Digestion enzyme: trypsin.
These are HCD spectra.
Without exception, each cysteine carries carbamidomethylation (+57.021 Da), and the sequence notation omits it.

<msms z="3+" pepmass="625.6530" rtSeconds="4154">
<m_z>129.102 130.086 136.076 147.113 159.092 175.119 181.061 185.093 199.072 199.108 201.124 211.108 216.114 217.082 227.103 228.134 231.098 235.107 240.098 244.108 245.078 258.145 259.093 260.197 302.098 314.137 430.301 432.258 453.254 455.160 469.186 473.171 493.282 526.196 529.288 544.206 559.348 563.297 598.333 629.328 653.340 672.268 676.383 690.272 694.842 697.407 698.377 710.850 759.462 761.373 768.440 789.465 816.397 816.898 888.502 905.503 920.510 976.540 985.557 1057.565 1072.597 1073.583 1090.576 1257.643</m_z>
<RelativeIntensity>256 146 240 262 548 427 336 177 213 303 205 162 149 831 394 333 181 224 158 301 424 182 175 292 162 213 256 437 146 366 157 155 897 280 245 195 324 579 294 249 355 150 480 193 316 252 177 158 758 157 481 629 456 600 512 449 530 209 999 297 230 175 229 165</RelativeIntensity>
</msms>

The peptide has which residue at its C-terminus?
Lysine, i.e. K.

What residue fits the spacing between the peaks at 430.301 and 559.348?
Spacing 129.047 -> glutamate (E), residue mass 129.043.

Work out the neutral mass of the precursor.
A neutral mass of 1873.937 Da follows from (m/z − 1.00728) × 3.

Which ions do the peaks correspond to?
y1-H2O = 129.10, y1-NH3 = 130.09, y1 = 147.11, a2 = 231.10, int. GLS = 258.15, b2 = 259.09, y2 = 260.20, int. SPE = 314.14, y4 = 430.30, b4-H2O = 473.17, y9++ = 493.28, b5-H2O = 544.21, y5 = 559.35, b7-H2O = 672.27, b7 = 690.27, y7 = 759.46, y8 = 888.50, y9 = 985.56, y10 = 1072.60

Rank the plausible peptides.
EEMTAAGLSPESIEGILK - 0.99
Probable second peptide in the scan: VQQTDSQNAHAVFYLR (3+), giving y1 = 175.12, b2 = 228.13, y4 = 598.33, y5 = 697.41, y6 = 768.44, y7 = 905.50, y8 = 976.54, y9 = 1090.58